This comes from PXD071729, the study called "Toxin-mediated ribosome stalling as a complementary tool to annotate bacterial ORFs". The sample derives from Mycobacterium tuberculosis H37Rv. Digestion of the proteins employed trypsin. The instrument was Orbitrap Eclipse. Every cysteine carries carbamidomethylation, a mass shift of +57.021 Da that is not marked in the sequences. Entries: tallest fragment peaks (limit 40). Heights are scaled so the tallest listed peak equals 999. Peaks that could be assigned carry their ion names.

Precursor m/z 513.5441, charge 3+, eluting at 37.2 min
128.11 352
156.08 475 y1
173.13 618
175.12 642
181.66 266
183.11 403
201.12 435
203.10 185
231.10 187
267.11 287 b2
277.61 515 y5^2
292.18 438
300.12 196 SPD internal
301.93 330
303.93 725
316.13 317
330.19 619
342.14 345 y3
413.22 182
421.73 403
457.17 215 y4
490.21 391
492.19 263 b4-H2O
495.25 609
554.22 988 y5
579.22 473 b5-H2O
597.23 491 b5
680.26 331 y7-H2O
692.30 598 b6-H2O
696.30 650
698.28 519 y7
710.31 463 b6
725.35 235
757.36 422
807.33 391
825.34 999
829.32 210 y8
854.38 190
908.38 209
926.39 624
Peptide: EHQDSIMGSPDGEH (0.99)
Intensity explained: 37%
Bond coverage: 8 of 13
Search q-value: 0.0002
Neutral mass: 1537.610 Da
Residues whose order the peaks leave open: E1-H2, Q3-S5, G8-S9, G12-E13